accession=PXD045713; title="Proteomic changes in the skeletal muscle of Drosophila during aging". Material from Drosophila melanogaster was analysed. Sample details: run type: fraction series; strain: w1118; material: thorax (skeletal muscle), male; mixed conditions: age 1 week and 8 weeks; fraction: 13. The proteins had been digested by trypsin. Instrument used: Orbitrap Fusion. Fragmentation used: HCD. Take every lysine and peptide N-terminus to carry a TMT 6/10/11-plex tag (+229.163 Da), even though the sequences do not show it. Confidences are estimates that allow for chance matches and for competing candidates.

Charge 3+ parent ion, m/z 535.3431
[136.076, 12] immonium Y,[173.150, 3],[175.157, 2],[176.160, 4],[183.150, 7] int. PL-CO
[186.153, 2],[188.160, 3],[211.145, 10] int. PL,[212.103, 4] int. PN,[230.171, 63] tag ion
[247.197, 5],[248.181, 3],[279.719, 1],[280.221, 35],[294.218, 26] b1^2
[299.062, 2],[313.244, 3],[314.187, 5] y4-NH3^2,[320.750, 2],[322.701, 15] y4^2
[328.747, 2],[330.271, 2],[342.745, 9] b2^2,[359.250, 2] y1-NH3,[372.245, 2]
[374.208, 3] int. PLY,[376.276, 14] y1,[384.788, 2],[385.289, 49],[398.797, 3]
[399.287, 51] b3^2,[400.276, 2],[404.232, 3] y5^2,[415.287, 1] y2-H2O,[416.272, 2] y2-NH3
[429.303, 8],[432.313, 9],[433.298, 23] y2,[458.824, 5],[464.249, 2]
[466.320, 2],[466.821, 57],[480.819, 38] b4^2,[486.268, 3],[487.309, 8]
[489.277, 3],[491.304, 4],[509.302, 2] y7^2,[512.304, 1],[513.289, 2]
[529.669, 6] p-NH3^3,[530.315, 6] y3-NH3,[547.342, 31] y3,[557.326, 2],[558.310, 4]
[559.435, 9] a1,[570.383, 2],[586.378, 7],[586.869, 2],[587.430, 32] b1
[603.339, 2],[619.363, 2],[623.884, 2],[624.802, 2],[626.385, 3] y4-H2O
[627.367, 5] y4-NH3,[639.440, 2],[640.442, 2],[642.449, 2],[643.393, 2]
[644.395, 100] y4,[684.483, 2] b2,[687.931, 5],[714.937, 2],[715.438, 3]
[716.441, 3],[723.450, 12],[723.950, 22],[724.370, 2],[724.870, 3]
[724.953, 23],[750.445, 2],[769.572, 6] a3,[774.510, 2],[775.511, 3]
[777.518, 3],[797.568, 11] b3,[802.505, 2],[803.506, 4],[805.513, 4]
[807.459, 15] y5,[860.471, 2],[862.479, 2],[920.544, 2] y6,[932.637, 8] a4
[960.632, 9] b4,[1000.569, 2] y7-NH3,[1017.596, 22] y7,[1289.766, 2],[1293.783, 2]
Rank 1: KPLYPNGK
Estimated confidence: 99%
Also possible: n/a
PTMs: only the fixed ones
Molecular formula: C67[13C]12H129N14[15N]3O17
Precursor mass error: +0.5 ppm
Share of listed intensity explained: 60%
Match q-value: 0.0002
Observed mass: 1603.007 Da
Order not shown by the fragments: none